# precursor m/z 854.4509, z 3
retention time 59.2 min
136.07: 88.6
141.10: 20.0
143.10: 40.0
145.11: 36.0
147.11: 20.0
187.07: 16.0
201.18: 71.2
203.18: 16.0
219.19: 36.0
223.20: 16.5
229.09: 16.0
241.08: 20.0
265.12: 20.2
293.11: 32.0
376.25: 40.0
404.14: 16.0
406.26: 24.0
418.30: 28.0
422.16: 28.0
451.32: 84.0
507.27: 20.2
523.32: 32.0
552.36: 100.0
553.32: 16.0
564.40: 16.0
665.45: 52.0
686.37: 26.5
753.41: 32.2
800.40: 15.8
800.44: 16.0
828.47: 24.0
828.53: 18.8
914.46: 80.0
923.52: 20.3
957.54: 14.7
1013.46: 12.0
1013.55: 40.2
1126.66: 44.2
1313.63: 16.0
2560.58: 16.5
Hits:
  (+304.21)-AFYNNVLGEYEEYITK(+304.21), 99%
Mods: an iTRAQ 8-plex tag on the N-terminus and an iTRAQ 8-plex tag on K16
Formula: C105[13C]14H177N25[15N]2O35
Calculated monoisotopic mass: 2560.3311 Da
Precursor error: -0.1 ppm
Matched intensity: 49%
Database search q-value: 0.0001
Source protein: Ornithine aminotransferase, mitochondrial (OAT, P04181)
Protein positions: 114-129
Organism: Homo sapiens
Order taken from the database: L7-E11, E12-Y13
What each peak is: {"552.36": "y2", "136.07": "imm. Y", "451.32": "y1", "914.46": "b5", "665.45": "y3", "1013.55": "b6", "376.25": "b1", "293.11": "int(EY)", "523.32": "b2", "686.37": "b3", "187.07": "int(GE)", "229.09": "int(NN)", "957.54": "y5"}

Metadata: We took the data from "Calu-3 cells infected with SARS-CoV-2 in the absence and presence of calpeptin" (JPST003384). organism=Homo sapiens. Sample details: strain: Calu-3; material: cells. Cleaved with trypsin. MS instrument: TripleTOF 5600.